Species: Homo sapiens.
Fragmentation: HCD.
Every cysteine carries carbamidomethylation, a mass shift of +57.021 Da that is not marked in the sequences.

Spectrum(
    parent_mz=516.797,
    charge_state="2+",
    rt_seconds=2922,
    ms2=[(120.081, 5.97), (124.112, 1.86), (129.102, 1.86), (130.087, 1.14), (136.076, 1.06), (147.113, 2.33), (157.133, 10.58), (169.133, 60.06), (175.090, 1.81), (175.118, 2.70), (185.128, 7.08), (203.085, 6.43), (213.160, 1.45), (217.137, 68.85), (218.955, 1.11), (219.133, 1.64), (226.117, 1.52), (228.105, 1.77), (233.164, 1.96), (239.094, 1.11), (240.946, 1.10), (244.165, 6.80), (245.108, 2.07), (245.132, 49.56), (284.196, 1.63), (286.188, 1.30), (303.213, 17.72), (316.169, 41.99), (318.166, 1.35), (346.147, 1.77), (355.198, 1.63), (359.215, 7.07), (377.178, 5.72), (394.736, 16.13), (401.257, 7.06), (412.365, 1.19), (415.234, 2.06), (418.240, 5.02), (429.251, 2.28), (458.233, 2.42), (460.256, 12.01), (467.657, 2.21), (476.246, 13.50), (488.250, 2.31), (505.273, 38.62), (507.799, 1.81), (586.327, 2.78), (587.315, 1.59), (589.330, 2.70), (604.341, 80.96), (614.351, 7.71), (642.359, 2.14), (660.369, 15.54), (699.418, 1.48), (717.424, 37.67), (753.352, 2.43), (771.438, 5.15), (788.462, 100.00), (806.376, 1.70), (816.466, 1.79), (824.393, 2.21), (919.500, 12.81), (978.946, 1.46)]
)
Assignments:
788.462 y7
604.341 y5
217.137 a2
245.132 b2
316.169 b3
505.273 y4
717.424 y6
303.213 y2
394.736 y7++
919.500 y8
460.256 y8++
157.133 AI-CO internal
185.128 AI internal
359.215 y6++
401.257 a4
203.085 MA internal
771.438 y7-NH3
418.240 y3
586.327 y5-H2O
458.233 VSDR internal
147.113 y1
488.250 y4-NH3
429.251 b4
415.234 MAIV internal
129.102 y1-H2O
175.090 MA-CO internal
284.196 AIV internal
587.315 y5-NH3
699.418 y6-H2O
213.160 IV internal
286.188 y2-NH3
130.087 y1-NH3
Best match: LMAIVSDRK, 99%
Matched intensity: 78%
Neutral mass: 1031.579 Da